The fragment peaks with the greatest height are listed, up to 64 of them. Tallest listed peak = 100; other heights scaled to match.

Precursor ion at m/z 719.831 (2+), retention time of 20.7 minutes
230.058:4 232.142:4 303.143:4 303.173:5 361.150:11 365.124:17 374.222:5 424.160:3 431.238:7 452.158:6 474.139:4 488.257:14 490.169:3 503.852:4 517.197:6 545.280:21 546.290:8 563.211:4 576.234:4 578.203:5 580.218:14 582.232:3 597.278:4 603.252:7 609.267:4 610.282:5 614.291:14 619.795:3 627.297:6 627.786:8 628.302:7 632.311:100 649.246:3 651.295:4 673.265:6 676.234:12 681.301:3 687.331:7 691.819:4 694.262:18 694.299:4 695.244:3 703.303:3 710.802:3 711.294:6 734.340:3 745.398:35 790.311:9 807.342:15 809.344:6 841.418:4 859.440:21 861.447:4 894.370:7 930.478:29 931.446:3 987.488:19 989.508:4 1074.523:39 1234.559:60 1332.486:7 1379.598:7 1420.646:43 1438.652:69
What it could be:
1. GFC(+57.02)SGANLSGGGAAGR (99%)
PTMs: carbamidomethylation on C3 | Elemental formula: C57H91N21O21S | Matched intensity: 69% | Bond coverage: 13 of 15 | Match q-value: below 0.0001 | Protein: Enoyl-CoA hydratase (CCNA_01927, A0A0H3C7R8) | Measured neutral mass: 1437.647 Da
Assignments: 232.14 [y2+]; 303.17 [y3+]; 365.12 [b3+]; 374.22 [y4+]; 431.24 [y5+]; 452.16 [b4+]; 488.26 [y6+]; 545.28 [y7+]; 580.22 [b6+]; 609.27 [y14-NH3++]; 614.29 [y8-H2O+]; 632.31 [y8+]; 694.26 [b7+]; 745.40 [y9+]; 790.31 [b8-NH3+]; 807.34 [b8+]; 841.42 [y10-H2O+]; 859.44 [y10+]; 894.37 [b9+]; 930.48 [y11+]; 987.49 [y12+]; 1074.52 [y13+]; 1234.56 [y14+]; 1438.65 [prec+]

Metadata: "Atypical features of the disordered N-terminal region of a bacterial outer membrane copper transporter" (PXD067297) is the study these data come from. Sample from Caulobacter vibrioides NA1000. Conditions of this sample: strain: NA1000; medium: PYE. The proteins underwent trypsin digestion. The instrument was timsTOF Pro.